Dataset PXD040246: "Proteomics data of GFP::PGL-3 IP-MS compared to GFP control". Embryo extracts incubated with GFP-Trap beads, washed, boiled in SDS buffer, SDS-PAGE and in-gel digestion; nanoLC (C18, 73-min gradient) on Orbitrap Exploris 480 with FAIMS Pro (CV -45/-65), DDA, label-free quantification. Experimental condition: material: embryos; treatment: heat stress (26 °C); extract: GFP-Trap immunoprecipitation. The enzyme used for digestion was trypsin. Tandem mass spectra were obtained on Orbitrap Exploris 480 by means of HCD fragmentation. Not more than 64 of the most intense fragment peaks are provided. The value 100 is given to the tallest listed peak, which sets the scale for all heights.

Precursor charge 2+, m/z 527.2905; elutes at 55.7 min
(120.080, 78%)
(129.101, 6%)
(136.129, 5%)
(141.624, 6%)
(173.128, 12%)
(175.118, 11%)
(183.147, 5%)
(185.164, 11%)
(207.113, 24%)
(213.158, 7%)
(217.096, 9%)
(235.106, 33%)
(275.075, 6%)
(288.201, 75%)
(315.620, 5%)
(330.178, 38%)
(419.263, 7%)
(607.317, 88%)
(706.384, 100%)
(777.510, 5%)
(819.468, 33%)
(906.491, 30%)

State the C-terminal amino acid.
That is arginine (R).

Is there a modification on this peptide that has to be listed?
No, none to report.

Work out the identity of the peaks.
y6 = 706.384, y5 = 607.317, imm(F) = 120.080, y2 = 288.201, b3-H2O = 330.178, y7 = 819.468, b2 = 235.106, y8 = 906.491, a2 = 207.113, y1 = 175.118, int(IV-CO) = 185.164, b2-H2O = 217.096, int(IV) = 213.158

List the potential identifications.
1. FSIVGFDIR | 99%

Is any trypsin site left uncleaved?
The peptide contains none.

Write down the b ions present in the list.
b2.

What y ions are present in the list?
y1, y2, y5, y6, y7 and y8.